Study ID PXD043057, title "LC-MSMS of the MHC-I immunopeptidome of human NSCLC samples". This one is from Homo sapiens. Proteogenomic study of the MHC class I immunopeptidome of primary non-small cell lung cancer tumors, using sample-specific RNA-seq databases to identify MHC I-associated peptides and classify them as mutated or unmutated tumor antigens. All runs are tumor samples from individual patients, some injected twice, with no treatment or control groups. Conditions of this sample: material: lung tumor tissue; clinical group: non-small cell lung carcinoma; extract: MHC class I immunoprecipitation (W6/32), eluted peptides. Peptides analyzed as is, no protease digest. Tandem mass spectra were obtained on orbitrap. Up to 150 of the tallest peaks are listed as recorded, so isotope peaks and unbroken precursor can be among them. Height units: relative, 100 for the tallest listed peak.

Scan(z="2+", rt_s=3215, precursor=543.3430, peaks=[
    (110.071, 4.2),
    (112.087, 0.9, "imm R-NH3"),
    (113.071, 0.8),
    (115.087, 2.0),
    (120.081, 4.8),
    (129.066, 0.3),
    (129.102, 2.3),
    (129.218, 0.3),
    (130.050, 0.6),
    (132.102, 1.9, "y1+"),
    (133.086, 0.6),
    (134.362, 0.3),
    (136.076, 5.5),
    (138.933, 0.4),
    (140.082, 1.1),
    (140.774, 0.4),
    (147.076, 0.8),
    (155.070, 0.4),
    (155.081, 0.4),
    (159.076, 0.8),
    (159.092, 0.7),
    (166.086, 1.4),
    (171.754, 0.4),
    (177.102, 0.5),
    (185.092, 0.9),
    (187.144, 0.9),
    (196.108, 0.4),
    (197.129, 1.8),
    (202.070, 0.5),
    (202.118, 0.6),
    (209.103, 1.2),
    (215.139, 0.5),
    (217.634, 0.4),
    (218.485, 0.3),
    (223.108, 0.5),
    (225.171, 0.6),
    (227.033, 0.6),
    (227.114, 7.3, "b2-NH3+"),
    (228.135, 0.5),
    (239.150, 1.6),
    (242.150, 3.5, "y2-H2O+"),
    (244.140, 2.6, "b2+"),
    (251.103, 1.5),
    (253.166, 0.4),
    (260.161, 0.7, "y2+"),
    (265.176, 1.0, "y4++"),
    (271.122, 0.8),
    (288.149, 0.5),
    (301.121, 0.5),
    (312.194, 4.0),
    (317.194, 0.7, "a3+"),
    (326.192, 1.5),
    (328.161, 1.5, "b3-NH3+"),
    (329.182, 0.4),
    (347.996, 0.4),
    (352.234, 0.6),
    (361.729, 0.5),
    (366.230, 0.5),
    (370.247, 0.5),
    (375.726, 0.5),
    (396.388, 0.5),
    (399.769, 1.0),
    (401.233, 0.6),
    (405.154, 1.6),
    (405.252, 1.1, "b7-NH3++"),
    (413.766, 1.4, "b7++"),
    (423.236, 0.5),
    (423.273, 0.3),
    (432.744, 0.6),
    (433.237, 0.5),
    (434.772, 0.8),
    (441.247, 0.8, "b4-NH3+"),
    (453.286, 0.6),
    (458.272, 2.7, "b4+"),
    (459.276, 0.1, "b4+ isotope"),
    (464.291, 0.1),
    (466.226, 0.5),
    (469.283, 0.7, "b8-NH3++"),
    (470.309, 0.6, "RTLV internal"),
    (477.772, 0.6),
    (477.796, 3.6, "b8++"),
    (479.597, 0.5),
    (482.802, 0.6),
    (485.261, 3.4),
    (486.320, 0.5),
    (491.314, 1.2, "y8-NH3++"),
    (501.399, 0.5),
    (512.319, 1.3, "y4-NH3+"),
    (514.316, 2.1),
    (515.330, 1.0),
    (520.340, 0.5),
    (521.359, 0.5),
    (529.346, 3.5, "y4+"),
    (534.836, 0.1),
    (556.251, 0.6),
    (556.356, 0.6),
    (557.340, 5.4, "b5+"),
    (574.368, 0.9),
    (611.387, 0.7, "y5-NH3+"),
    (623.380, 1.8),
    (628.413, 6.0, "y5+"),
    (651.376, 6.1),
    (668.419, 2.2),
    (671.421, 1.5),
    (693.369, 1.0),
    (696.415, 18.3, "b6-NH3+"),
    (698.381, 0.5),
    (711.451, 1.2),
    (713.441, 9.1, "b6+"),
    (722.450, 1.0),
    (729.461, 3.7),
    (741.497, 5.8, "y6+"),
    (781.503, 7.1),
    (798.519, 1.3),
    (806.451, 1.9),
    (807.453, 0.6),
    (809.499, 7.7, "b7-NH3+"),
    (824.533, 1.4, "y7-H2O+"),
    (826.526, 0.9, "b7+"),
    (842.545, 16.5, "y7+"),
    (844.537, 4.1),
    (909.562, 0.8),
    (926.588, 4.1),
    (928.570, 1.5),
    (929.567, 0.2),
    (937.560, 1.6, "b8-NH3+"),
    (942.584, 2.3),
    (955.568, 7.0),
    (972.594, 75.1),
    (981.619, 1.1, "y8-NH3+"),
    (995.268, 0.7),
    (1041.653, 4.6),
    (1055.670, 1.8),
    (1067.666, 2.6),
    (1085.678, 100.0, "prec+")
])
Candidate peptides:
1. SRTLVRLQL, probability 99%
PTMs: none | Chemical formula: C47H88N16O13 | Calculated monoisotopic mass: 1084.6717 Da | Error: -0.2 ppm | Matched intensity: 50% | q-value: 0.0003 | From protein: Ras-related protein Rab-32 (RAB32, Q13637) | Protein's organism: Homo sapiens | Stretches of unproven order: S1-R2